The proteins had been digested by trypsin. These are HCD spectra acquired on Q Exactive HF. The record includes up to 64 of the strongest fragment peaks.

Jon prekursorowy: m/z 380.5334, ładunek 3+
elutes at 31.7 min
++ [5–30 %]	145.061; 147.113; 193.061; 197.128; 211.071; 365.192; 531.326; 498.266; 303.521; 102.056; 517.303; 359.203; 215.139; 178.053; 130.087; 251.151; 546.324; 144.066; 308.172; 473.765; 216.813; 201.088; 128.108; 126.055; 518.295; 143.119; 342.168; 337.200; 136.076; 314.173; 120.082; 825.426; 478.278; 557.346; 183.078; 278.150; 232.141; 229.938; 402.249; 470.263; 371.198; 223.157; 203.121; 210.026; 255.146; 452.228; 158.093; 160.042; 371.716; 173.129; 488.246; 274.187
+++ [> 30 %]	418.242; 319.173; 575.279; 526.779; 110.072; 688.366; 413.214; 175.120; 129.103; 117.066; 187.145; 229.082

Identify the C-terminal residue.
Residue: arginine (R).

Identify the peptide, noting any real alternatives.
SGGLHLSESPR 0.99

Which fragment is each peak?
  175.120 y1
  359.203 y3
  488.246 y4
  575.279 y5
  688.366 y6
  825.426 y7
  413.214 y7++
  498.266 y9++
  526.779 y10++
  145.061 b2
  452.228 b5
  158.093 y1-NH3
  255.146 y2-NH3
  117.066 a2
  308.172 internal GLH
  365.192 internal GGLH
  102.056 immonium E
  110.072 immonium H

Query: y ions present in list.
y1, y3, y4, y5, y6, y7, y9 and y10.